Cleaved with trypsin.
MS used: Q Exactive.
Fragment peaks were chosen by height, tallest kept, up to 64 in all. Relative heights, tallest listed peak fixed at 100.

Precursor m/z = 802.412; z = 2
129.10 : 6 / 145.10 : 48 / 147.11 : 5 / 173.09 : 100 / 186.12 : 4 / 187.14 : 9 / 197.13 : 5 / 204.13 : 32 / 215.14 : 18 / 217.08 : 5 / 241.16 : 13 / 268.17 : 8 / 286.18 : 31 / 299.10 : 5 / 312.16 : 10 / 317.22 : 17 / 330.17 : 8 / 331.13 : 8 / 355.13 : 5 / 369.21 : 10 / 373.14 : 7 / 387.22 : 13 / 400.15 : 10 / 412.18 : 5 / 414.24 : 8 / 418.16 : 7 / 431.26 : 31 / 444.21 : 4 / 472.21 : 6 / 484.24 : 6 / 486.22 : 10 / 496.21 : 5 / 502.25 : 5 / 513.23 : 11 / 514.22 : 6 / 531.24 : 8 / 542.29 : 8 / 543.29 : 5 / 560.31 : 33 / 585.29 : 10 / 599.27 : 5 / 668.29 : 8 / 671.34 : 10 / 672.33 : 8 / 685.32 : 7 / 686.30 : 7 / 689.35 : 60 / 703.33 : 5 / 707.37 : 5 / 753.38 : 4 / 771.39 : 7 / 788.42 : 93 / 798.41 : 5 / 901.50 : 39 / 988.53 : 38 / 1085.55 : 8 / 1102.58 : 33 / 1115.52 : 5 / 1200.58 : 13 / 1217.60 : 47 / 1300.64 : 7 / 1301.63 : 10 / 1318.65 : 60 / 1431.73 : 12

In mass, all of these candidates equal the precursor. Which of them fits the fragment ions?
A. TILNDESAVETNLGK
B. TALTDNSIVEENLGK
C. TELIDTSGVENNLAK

It's B: TALTDNSIVEENLGK. Matched fragment ions of the b and y series: 5 for A, 18 for B and 1 for C.

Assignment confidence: 99%
Fragment assignments:
129.10	y1-H2O
145.10	a2
147.11	y1
173.09	b2
186.12	y2-H2O
187.14	int(LT-CO)
197.13	int(LT-H2O)
204.13	y2
215.14	int(LT)
217.08	int(TD)
268.17	b3-H2O
286.18	b3
312.16	int(LTD-H2O)
317.22	y3
330.17	int(LTD)
331.13	int(TDN)
355.13	int(EEN-H2O)
369.21	b4-H2O
373.14	int(EEN)
387.22	b4
414.24	y4-NH3
418.16	int(TDNS)
431.26	y4
444.21	int(LTDN)
472.21	int(VEEN)
484.24	b5-H2O
486.22	int(EENL)
502.25	b5
542.29	y5-H2O
560.31	y5
599.27	b6-NH3
671.34	y6-H2O
672.33	y6-NH3
685.32	b7-H2O
686.30	b7-NH3
689.35	y6
703.33	b7
707.37	y13-H2O²⁺
771.39	y7-NH3
788.42	y7
798.41	b8-H2O
901.50	y8
988.53	y9
1085.55	y10-NH3
1102.58	y10
1200.58	y11-NH3
1217.60	y11
1300.64	y12-H2O
1301.63	y12-NH3
1318.65	y12
1431.73	y13